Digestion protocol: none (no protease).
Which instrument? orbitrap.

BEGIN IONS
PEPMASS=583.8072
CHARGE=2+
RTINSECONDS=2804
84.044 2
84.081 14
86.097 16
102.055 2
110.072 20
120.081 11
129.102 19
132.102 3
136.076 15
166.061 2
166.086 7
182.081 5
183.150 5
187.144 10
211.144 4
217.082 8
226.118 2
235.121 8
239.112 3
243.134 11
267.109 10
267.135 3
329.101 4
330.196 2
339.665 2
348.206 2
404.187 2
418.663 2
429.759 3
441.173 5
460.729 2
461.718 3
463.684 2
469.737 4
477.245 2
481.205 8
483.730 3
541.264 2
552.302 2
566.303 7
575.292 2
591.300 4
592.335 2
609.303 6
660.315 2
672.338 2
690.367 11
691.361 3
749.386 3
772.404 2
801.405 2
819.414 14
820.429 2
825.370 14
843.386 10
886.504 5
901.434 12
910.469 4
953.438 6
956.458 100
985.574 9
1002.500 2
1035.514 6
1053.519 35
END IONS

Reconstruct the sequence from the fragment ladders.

For the precursor at m/z 583.8072 in charge state 2+, the neutral mass is 1165.600 Da.

The y ladder begins at 19.018 (water plus a proton) and is read from the C-terminus:
y1 132.102: +113.084 = L/I
y? 591.300: +459.198 = a gap, not read here
y? 690.367: +99.067 = V
y? 819.414: +129.047 = E
y? 956.458: +137.044 = H
y? 1053.519: +97.061 = P
From the last y ion to the whole peptide (MH+): 113.09 = L/I

b series, reading in from the N-terminus, initial value a proton (1.007):
b2 211.144: +210.137 = a mass that would fit L/I + P
b3 348.206: +137.062 = H
b4 477.245: +129.039 = E
b? 1035.514: +558.269 = a gap, not read here
Gap between the last b ion and the whole peptide (MH+, less water): 113.08 = L/I

Combined: LPHEV<gap 459.198>L. These steps give only the mass of each gap. Read L as L or I.

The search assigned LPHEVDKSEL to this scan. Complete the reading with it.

459.198 Da is DKSE, whose residues add up to 459.197.
Total: 1165.598 Da calculated, 1165.600 Da from the precursor.

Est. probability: 99%
What each peak is: 84.044 E-18 immonium | 84.081 K-17 immonium | 86.097 L/I immonium | 102.055 E immonium | 110.072 H immonium | 132.102 y1 | 183.150 a2 | 211.144 b2 | 217.082 int(SE) | 235.121 int(PH) | 239.112 int(HE-28) | 243.134 y2-18 | 267.109 int(HE) | 330.196 b3-18 | 348.206 b3 | 469.737 y8-18^2 | 477.245 b4 | 481.205 int(HEVD) | 575.292 parent-17^2 | 591.300 y5 | 690.367 y6 | 801.405 y7-18 | 819.414 y7 | 956.458 y8 | 1035.514 b9 | 1053.519 y9